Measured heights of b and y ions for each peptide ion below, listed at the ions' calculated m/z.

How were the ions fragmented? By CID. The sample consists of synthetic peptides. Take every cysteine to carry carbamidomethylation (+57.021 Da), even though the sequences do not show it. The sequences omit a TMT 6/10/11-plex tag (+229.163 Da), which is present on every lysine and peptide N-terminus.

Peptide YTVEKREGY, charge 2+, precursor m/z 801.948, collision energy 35
1210.663 31 (y(8)); 1109.615 12 (y(7))
1079.650 7 (b(5)); 1010.547 15 (y(6))
881.504 100 (y(5)); 722.392 97 (b(4))
711.411 41 (b(8)++); 682.901 37 (b(7)++)
618.379 27 (b(6)++); 605.835 6 (y(8)++)
593.350 13 (b(3)); 555.311 3 (y(7)++)
540.329 5 (b(5)++); 524.246 7 (y(4))
505.777 2 (y(6)++); 494.281 14 (b(2))
441.256 17 (y(5)++); 393.234 16 (b(1))

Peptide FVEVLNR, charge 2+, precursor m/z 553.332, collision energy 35
931.545 67 (b(6)); 817.502 57 (b(5))
729.425 49 (y(6)); 704.418 74 (b(4))
630.357 23 (y(5)); 605.350 100 (b(3))
501.314 79 (y(4)); 476.307 21 (b(2))
402.246 8 (y(3)); 377.239 39 (b(1))
365.216 1 (y(6)++); 289.162 5 (y(2))
175.119 34 (y(1))

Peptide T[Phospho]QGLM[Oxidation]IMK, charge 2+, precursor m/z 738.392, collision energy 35
1100.508 30 (b(7)); 1065.600 71 (y(7))
969.468 23 (b(6)); 937.541 39 (y(6))
880.520 15 (y(5)); 856.384 15 (b(5))
767.436 39 (y(4)); 709.348 100 (b(4))
620.400 42 (y(3)); 596.264 26 (b(3))
539.243 21 (b(2)); 533.304 4 (y(7)++)
507.316 44 (y(2)); 440.764 40 (y(5)++)
411.184 54 (b(1)); 384.221 5 (y(4)++)
376.276 83 (y(1))

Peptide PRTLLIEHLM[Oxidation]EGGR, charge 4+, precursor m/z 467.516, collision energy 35
1052.667 5 (b(7)); 678.324 5 (y(6))
651.908 3 (b(9)++); 595.366 100 (b(8)++)
585.800 5 (y(10)++); 565.240 28 (y(5))
545.974 5 (b(12)+++); 529.258 5 (y(9)++)
526.837 46 (b(7)++); 483.953 8 (b(10)+++)
483.324 8 (b(2)); 462.316 8 (b(6)++)
434.941 18 (b(9)+++); 428.564 3 (y(11)+++)
418.204 26 (y(4)); 408.195 8 (y(7)++)
397.247 46 (b(8)+++); 390.869 5 (y(10)+++)
339.666 21 (y(6)++); 289.162 10 (y(3))
283.124 3 (y(5)++); 242.166 5 (b(2)++)
175.119 3 (y(1))